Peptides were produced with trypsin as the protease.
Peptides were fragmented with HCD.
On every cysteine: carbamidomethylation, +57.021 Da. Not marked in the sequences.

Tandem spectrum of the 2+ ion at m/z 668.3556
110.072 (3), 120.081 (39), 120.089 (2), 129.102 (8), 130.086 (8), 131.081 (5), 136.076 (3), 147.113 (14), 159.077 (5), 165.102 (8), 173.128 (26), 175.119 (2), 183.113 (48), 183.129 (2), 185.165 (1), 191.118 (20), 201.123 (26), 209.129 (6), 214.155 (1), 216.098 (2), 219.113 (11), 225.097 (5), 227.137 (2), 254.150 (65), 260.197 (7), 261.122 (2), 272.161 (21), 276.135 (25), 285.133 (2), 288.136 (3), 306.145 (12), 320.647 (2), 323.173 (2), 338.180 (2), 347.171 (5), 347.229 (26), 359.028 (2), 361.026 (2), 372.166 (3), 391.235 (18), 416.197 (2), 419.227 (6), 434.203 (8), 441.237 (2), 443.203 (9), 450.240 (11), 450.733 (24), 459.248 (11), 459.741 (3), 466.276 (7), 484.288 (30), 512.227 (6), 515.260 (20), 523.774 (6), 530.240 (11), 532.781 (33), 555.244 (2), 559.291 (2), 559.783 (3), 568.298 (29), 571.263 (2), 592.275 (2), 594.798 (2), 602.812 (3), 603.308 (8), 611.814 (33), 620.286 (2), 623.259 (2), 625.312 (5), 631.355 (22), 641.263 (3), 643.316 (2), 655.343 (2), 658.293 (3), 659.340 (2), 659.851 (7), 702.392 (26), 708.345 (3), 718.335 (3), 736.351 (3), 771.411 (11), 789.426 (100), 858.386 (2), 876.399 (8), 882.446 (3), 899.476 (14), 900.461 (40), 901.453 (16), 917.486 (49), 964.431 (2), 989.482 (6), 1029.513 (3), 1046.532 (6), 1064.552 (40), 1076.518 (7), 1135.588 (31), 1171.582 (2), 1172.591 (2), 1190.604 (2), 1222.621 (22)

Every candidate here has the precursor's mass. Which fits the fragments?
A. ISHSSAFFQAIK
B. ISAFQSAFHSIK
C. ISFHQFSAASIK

The answer is B.

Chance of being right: 0.99
Annotation:
imm(H) 110.072
imm(F) 120.081
y1-H2O+ 129.102
y1-NH3+ 130.086
SA-CO internal 131.081
y1+ 147.113
SA internal 159.077
a2+ 173.128
b2-H2O+ 183.113
AF-CO internal 191.118
b2+ 201.123
QS internal 216.098
AF internal 219.113
HS internal 225.097
b3-H2O+ 254.150
y2+ 260.197
b3+ 272.161
FQ internal 276.135
FH internal 285.133
SAF-H2O internal 288.136
SAF internal 306.145
HSI internal 338.180
AFQ internal 347.171
y3+ 347.229
FHS internal 372.166
a4+ 391.235
b4+ 419.227
SAFQ internal 434.203
SAFH internal 443.203
y8-H2O++ 450.240
y8-NH3++ 450.733
y8++ 459.248
y4-H2O+ 466.276
y4+ 484.288
y9-H2O++ 523.774
y9++ 532.781
y10-H2O++ 559.291
y10-NH3++ 559.783
y10++ 568.298
y11-H2O++ 602.812
y11++ 611.814
y5+ 631.355
y6+ 702.392
y7-H2O+ 771.411
y7+ 789.426
y8-H2O+ 899.476
y8-NH3+ 900.461
y8+ 917.486
b9+ 989.482
y9-H2O+ 1046.532
y9+ 1064.552
b10+ 1076.518
y10+ 1135.588
b11-H2O+ 1171.582
b11-H2O+ isotope 1172.591
y11+ 1222.621